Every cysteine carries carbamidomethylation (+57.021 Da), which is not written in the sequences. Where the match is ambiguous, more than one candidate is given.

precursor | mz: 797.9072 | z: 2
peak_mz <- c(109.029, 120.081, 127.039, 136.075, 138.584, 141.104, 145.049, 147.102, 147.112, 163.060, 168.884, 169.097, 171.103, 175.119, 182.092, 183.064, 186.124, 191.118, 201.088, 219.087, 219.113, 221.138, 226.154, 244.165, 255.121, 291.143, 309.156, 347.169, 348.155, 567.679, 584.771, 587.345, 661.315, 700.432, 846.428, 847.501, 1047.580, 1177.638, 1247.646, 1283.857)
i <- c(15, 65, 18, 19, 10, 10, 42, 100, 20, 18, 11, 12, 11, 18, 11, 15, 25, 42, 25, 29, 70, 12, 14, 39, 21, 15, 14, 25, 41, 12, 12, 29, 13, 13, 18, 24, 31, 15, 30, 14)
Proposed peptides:
- FAEAEAEFISAGKPK: 99%
Mods: none | Calculated monoisotopic mass: 1593.8039 Da | Precursor error: -2.5 ppm | Bond coverage: 8 of 14 | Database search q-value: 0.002 | Source protein: Intraflagellar transport protein 172 (IFT172, Q5DM57) | Position in protein: 1164-1178 | Organism: Chlamydomonas reinhardtii | Neutral mass: 1593.800 Da
Labelled peaks:
120.081	immonium F
147.112	y1
186.124	GK internal
191.118	a2
201.088	AE internal
219.113	b2
226.154	y2-H2O
244.165	y2
348.155	b3
587.345	y6
700.432	y7
847.501	y8
1047.580	y10
1247.646	y12

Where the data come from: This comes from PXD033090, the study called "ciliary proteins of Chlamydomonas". The sample was sourced from Chlamydomonas reinhardtii. The digest was prepared with trypsin. Recorded with HCD fragmentation (instrument: Q Exactive HF).